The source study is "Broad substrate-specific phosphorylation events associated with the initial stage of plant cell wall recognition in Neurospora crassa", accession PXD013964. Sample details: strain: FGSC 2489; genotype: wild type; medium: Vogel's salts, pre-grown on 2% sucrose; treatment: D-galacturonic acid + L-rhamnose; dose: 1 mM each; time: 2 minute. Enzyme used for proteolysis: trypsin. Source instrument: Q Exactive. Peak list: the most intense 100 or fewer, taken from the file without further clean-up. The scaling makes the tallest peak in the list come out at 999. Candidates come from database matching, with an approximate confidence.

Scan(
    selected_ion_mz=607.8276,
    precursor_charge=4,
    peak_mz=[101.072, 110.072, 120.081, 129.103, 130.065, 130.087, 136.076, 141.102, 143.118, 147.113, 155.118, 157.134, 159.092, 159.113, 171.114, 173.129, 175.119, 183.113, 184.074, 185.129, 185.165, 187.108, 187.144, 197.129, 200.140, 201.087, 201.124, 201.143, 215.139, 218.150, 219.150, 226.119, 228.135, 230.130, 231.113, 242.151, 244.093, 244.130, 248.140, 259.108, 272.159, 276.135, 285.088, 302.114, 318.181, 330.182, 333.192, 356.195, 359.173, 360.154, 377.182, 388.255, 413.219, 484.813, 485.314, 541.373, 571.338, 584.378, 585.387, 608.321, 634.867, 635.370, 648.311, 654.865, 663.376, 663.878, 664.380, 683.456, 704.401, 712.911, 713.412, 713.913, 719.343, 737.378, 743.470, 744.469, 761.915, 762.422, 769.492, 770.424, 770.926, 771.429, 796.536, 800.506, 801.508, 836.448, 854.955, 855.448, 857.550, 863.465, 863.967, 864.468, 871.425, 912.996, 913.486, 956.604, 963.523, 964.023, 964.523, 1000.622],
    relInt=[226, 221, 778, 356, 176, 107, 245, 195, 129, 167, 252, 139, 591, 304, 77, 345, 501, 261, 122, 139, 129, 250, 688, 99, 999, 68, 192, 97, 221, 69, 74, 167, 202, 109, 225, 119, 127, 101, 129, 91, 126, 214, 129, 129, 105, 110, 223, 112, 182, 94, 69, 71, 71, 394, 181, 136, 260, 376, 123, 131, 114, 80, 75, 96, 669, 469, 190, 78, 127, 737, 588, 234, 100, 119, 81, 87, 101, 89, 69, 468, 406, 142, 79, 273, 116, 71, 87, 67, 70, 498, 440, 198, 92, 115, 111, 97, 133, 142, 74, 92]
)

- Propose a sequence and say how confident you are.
  - NIQFTVWDVGGQDKIRPLWR, probability 99%

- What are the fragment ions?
  a2+ 200.14; F immonium 120.08; y12++ 712.91; y11++ 663.38; W immonium 159.09; y12++ 13C 713.41; y1+ 175.12; y14++ 863.47; y11++ 13C 663.88; y13++ 770.42; y14++ 13C 863.97; y13++ 13C 770.93; y7++ 484.81; y4+ 571.34; y12++ 13C2 713.91; Q immonium 101.07; b2+ 228.14; y14++ 13C2 864.47; y11++ 13C2 664.38; internal QFT-H2O 359.17; y7++ 13C 485.31; y16++ 13C 964.02; y13++ 13C2 771.43; y16++ 963.52; y12-NH3++ 704.40; y15++ 913.00; y10++ 634.87; b3+ 356.20; y13-NH3++ 761.92; a2+ 13C 201.14; y11-NH3++ 654.87; y13-NH3++ 13C 762.42; y14-NH3++ 854.96; y10++ 13C 635.37; y16++ 13C2 964.52; internal QFT 377.18

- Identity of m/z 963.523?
  Identity of m/z 963.523: y16++ - the last 16 residues (TVWDVGGQDKIRPLWR), charge 2+.